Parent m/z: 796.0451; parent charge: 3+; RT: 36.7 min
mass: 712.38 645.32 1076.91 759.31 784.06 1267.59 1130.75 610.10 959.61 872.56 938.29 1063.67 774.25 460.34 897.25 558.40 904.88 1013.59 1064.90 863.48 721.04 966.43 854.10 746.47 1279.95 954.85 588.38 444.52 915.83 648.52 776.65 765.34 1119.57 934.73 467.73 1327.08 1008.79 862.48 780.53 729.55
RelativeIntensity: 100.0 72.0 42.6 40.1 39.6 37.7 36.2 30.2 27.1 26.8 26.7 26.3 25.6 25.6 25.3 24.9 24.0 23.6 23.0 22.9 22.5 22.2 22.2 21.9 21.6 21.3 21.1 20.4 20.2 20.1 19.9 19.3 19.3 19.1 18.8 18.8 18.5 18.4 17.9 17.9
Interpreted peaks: 558.40 y5; 645.32 y6 +S; 959.61 y9 +NSI; 1119.57 y10 +C[+57.0215]; 610.10 y11(2+) +V; 746.47 y14(2+) +AMA; 854.10 y16(2+) +NT; 1076.91 y20(2+); 966.43 b9; 1267.59 b12 +MAV; 862.48 b16-18(2+)
Peptide matches:
1. SFPNAYNTAMAVC[+57.0215]NSISNPVTK, 0.90
Modifications: carbamidomethylation on C13 | Chemical formula: C102H160N28O34S2 | Share of listed intensity explained: 31% | Measured neutral mass: 2385.113 Da

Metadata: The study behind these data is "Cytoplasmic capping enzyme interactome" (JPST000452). Sample source (organism): Homo sapiens. Experimental condition: treatment: bait BirA-cytoplasmic capping enzyme fusion. Digestion: trypsin. Acquisition was done on LTQ Orbitrap Elite. The fragment scans are low resolution (about ±0.5 m/z).